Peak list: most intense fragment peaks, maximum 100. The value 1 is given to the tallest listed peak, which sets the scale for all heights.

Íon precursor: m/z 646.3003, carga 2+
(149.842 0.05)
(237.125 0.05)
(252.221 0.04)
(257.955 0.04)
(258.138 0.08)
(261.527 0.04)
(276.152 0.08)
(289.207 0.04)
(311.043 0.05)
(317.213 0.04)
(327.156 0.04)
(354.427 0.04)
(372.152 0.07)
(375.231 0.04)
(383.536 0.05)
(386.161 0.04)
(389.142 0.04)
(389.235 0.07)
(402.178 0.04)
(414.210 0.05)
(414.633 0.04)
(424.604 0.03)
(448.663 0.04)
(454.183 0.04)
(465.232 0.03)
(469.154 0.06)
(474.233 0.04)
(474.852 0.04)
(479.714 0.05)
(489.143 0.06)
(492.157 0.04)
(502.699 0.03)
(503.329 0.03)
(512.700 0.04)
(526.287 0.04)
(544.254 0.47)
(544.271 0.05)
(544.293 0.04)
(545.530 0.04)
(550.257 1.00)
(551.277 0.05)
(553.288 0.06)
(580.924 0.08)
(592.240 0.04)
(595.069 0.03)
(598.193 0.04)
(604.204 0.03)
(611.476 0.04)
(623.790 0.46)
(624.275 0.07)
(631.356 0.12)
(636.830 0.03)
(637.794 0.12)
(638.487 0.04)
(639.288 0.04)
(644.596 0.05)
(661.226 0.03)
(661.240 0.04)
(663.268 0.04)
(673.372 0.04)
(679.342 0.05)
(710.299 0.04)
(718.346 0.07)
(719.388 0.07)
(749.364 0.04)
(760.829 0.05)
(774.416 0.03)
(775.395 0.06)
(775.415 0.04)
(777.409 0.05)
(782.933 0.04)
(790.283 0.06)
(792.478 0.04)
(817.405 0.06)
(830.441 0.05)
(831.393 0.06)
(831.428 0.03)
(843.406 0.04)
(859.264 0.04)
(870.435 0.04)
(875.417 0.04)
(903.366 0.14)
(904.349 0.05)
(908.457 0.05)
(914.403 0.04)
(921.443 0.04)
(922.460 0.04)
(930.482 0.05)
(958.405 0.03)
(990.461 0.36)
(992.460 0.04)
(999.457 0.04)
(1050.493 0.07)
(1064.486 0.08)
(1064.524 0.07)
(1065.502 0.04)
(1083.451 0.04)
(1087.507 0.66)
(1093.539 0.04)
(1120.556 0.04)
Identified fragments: 276.152 (y2) | 389.235 (y3) | 631.356 (y5) | 875.417 (y7) | 990.461 (y8) | 1087.507 (y9) | 544.254 (y9 2+) | 661.240 (b5) | 790.283 (b6) | 903.366 (b7) | 258.138 (y2-H2O) | 637.794 (parent-NH3 2+) | 489.143 (int. DEDE)
Assignment: (+57.02)-FPDEDEILEK
Conf.: 90%
Formula: C57H86N12O22
Error: -9.2 ppm
Intensity explained: 30%
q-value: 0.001
Species: Homo sapiens
Residues the ladder does not order: E4-D5, E9-K10

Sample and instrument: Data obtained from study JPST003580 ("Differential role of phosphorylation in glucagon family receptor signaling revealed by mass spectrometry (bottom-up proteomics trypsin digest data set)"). The sample was sourced from Homo sapiens. FreeStyle 293-F lysates; anti-FLAG (or streptavidin) enrichment on AssayMap Bravo; reduction, alkylation, trypsin/Lys-C digest; nanoElute C18 80 min gradient on timsTOF Pro, DDA-PASEF and DIA-PASEF; Mascot search and Skyline quantification. Experimental condition: strain: FreeStyle 293-F; material: cells; treatment: vehicle (DMSO); time: 10 min. Protease for the digest: trypsin.